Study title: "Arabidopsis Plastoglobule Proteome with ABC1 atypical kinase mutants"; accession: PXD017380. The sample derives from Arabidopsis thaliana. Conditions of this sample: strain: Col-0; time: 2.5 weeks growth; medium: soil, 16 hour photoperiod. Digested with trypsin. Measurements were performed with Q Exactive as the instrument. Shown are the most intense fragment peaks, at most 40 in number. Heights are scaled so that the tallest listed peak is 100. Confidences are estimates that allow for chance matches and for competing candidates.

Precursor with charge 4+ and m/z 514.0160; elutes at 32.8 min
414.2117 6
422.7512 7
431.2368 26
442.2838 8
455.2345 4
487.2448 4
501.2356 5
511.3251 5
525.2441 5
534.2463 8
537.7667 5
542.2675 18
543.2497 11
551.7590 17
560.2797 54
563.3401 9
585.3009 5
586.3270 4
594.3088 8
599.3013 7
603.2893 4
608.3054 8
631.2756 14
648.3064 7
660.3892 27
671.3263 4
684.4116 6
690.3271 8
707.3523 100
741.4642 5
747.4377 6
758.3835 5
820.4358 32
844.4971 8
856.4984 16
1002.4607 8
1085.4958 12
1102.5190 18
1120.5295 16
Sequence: QLENYKNETILFEQQR 90%
Modifications: none | Precursor error: +3.5 ppm | Intensity explained: 68% | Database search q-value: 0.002 | Precursor neutral mass: 2052.035 Da
Fragment annotation: y3 431.2368; y4 560.2797; y5 707.3523; y6 820.4358; b5 648.3064; b9 1120.5295; y3-NH3 414.2117; y4-H2O 542.2675; y4-NH3 543.2497; y5-NH3 690.3271; b5-NH3 631.2756; b6-H2O 758.3835; b8-NH3 1002.4607; b8-H2O++ 501.2356; b9-H2O 1102.5190; b9-H2O++ 551.7590; b10-H2O++ 608.3054